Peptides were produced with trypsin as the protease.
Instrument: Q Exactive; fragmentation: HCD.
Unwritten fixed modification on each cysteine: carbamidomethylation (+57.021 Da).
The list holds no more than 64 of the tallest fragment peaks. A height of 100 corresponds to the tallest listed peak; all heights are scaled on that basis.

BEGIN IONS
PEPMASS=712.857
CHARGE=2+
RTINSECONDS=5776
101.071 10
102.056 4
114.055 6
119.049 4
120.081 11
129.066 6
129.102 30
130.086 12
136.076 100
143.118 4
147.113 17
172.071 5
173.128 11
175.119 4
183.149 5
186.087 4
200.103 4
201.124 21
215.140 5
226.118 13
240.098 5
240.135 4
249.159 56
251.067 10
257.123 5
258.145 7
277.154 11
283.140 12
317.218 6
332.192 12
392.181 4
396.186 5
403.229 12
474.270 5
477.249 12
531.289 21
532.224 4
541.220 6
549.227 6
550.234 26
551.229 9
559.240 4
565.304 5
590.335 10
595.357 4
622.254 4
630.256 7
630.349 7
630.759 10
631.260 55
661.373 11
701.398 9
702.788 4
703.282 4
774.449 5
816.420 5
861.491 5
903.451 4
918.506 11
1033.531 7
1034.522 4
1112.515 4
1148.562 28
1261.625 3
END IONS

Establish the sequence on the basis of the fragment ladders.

The 2+ precursor ion, m/z 712.857, has neutral mass 1423.699 Da.

The y ladder begins at 19.018 (water plus a proton) and is read from the C-terminus:
y1 147.113: +128.095 = K
y3 317.218: +170.105 = possibly A + V, or G + L/I
y4 477.249: +160.031 = C(+57.02)
y5 590.335: +113.086 = L/I
y6 661.373: +71.038 = A
y7 774.449: +113.076 = L/I
y8 861.491: +87.042 = S
y9 918.506: +57.015 = G
y10 1033.531: +115.025 = D
y11 1148.562: +115.031 = D
Last y ion to MH+: 276.14 = possibly L/I + Y

b ladder, read from the N-terminal end, beginning with a proton (1.007):
b2 277.154: +276.147 = possibly L/I + Y
b3 392.181: +115.027 = D

These singly charged ions give only part of the sequence: [276.147]DDGSLALC[170.105]K. L stands for leucine or isoleucine, which have the same mass.

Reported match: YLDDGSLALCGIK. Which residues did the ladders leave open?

276.147 Da is YL, whose residues add up to 276.147.
170.105 Da is GI, whose residues add up to 170.106.
Calculated mass 1423.702 Da; observed 1423.699 Da.

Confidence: near certain
Annotation:
ion	m/z
y1-H2O	129.102
y1-NH3	130.086
immonium Y	136.076
y1	147.113
SL-CO internal	173.128
SL internal	201.124
GSL-H2O internal	240.135
a2	249.159
GSL internal	258.145
b2	277.154
y3	317.218
b3	392.181
y4	477.249
y5	590.335
y6	661.373
y7	774.449
y8	861.491
y9	918.506
y10	1033.531
y11	1148.562